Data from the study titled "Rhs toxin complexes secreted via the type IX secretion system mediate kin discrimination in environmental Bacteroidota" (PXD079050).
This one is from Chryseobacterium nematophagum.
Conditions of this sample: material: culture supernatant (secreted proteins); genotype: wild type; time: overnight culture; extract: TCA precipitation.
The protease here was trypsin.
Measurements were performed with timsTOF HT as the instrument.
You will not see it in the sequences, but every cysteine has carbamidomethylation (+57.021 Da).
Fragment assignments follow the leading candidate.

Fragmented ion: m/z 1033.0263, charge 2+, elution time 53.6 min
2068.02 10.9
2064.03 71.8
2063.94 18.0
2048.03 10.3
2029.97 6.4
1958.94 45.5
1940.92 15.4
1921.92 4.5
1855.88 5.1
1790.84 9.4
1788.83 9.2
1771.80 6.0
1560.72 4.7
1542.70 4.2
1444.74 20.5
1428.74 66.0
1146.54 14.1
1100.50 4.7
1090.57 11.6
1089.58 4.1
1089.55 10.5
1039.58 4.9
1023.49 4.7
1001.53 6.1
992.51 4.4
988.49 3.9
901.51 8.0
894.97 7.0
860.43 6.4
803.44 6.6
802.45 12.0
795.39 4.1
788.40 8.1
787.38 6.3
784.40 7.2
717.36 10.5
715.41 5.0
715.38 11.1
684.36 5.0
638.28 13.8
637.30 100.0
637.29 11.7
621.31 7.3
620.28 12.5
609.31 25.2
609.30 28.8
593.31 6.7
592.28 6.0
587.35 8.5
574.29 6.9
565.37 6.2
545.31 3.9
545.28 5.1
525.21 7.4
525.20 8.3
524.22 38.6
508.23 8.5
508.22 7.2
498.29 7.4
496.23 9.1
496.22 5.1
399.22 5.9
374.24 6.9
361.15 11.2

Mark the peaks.
b(3): 361.15
y(3): 374.24
b(4): 524.22
y(10)(2+): 545.28
y(5): 587.35
b(5)-NH3: 620.28
b(5): 637.30
y(6): 715.41
y(7): 802.45
y(8): 901.51
y(10): 1089.58
b(10)-H2O: 1146.54
y(13): 1428.74

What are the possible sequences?
M(+15.99)VNYIPIEGMVSQNVLNK
Est. probability: 99%

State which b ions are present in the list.
b3, b4 and b5.